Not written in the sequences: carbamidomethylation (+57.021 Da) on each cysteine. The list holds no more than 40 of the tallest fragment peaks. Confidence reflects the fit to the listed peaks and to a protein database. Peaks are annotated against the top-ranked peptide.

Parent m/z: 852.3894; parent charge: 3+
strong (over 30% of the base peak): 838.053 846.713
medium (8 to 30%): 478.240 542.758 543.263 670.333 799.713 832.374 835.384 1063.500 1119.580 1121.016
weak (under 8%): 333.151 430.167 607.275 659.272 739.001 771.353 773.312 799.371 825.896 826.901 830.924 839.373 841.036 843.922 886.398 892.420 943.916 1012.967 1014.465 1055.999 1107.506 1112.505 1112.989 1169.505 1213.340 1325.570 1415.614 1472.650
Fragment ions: y(5) (670.333), y(6) (799.371), y(7)^2 (478.240), y(8)^2 (542.758), y(12)^2 (771.353), y(13)^2 (835.384), y(16)^2 (1012.967), y(17)^2 (1063.500), y(18)^2 (1121.016), y(19)^3 (799.713), b(3) (430.167), b(5) (659.272), b(6) (773.312), b(7) (886.398), b(8) (1014.465), b(10)^2 (607.275), y(18)-NH3^2 (1112.505), b(11)-NH3 (1325.570), parent-NH3^3 (846.713), y(8)^2 iso1 (543.263)
Best match: [Carbamyl]-DRDTQNLQAQEEEREFYNAR
P(correct): 99%
Runners-up: none
Formula: C104H159N35O41
Mass error: +1.2 ppm
Matched intensity: 64%
Cleavages seen: 13 of 19
From protein: Smad nuclear-interacting protein 1 (SNIP1, Q8TAD8)
Order not fixed by the main ion series: A9-Q10, F16-R20

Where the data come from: The sample analysed here came from Homo sapiens. Sample details: strain: U2OS; treatment: untreated; time: 0 h; extract: His10-SUMO-2 conjugate purification (denaturing). Enzyme: trypsin. Fragmented using HCD.